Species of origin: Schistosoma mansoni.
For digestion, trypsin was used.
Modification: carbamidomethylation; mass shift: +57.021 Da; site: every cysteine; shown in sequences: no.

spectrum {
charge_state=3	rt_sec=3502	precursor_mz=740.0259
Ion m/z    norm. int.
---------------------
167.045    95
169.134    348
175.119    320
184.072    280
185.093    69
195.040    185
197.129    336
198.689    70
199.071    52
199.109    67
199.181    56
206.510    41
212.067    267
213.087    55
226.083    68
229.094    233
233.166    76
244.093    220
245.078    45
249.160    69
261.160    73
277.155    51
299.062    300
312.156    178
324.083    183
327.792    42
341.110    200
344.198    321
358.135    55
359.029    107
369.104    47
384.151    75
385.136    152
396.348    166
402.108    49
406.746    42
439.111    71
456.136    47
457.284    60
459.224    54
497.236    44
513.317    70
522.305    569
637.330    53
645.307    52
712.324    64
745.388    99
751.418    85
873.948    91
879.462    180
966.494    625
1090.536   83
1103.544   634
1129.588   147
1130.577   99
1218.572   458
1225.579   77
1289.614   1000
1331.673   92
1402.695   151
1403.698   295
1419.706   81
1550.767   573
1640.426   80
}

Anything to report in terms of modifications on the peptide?
The answer is no.

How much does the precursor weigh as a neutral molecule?
Result 2217.056 Da; calc: (m/z − 1.00728) × 3.

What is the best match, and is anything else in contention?
NNEDPVFIADHSELDYALR - 0.90

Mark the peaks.
y1 at 175.119 | y4 at 522.305 | y5 at 637.330 | y7 at 879.462 | y8 at 966.494 | y9 at 1103.544 | y10 at 1218.572 | y11 at 1289.614 | y11++ at 645.307 | y12 at 1402.695 | b2 at 229.094 | b3 at 358.135 | b2-NH3 at 212.067 | b3-NH3 at 341.110 | b4-NH3 at 456.136 | int. PV-CO at 169.134 | int. DP-CO at 185.093 | int. PV at 197.129 | int. DP at 213.087 | int. NE-H2O at 226.083 | int. FI-CO at 233.166 | int. NE at 244.093 | int. ED at 245.078 | int. FI at 261.160 | int. DPV at 312.156 | int. PVF at 344.198 | int. PVFI at 457.284 | int. DPVF at 459.224